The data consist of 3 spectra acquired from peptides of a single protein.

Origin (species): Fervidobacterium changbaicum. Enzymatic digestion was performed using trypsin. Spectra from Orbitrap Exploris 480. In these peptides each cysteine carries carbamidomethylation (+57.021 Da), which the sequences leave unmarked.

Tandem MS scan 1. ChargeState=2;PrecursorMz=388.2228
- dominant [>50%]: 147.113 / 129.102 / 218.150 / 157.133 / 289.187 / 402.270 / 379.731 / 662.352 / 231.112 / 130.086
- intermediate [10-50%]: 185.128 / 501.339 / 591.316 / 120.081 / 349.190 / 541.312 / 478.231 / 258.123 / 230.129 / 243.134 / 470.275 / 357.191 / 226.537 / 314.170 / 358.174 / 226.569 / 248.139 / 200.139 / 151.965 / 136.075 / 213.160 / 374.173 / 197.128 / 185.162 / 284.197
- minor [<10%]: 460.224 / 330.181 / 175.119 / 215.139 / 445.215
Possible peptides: {"LAIEMAK": "confident"}
Fragment ions:
129.102 y1-H2O
130.086 y1-NH3
147.113 y1
157.133 a2
185.128 b2
200.139 y2-H2O
215.139 IE-CO internal
218.150 y2
243.134 IE internal
314.170 AIE internal
349.190 y3
374.173 IEM internal
460.224 y4-H2O
478.231 y4
591.316 y5
662.352 y6

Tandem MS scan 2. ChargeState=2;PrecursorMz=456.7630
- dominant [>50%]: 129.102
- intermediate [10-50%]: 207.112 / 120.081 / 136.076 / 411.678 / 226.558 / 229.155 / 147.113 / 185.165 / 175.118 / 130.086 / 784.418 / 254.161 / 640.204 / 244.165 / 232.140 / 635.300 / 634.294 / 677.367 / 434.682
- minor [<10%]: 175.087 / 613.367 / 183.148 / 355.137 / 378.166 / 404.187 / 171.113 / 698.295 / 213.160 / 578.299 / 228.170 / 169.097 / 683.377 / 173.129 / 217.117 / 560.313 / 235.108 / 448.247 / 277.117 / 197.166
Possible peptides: {"KTFEFIK": "probable"}
Fragment ions:
120.081 imm F
129.102 y1-H2O
130.086 y1-NH3
147.113 y1
448.247 precursor-NH3^2+
683.377 y5
784.418 y6

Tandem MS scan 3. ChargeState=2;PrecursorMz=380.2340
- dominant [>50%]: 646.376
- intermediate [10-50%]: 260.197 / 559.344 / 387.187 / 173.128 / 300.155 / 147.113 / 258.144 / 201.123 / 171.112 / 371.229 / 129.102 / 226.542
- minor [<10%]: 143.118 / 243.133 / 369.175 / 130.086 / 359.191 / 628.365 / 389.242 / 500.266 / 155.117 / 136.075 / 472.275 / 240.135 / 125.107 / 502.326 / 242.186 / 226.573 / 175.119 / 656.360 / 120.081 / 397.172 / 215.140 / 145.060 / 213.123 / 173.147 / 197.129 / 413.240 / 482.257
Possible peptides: {"LSGLEIK": "confident"}
Fragment ions:
129.102 y1-H2O
130.086 y1-NH3
143.118 GL-CO internal
145.060 SG internal
147.113 y1
171.112 GL internal
173.128 a2
201.123 b2
215.140 LE-CO internal
240.135 b3-H2O
242.186 y2-H2O
243.133 LE internal
258.144 b3
260.197 y2
300.155 GLE internal
371.229 b4
387.187 SGLE internal
389.242 y3
413.240 GLEI internal
472.275 a5
482.257 b5-H2O
500.266 b5
502.326 y4
559.344 y5
628.365 y6-H2O
646.376 y6

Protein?
FprA family A-type flavoprotein (CBS1_09745, A0ABX5QU41).

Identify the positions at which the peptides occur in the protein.
KTFEFIK (106-112), LSGLEIK (213-219), LAIEMAK (386-392).

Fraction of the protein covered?
They cover 5% of the protein, 21 of its 397 residues.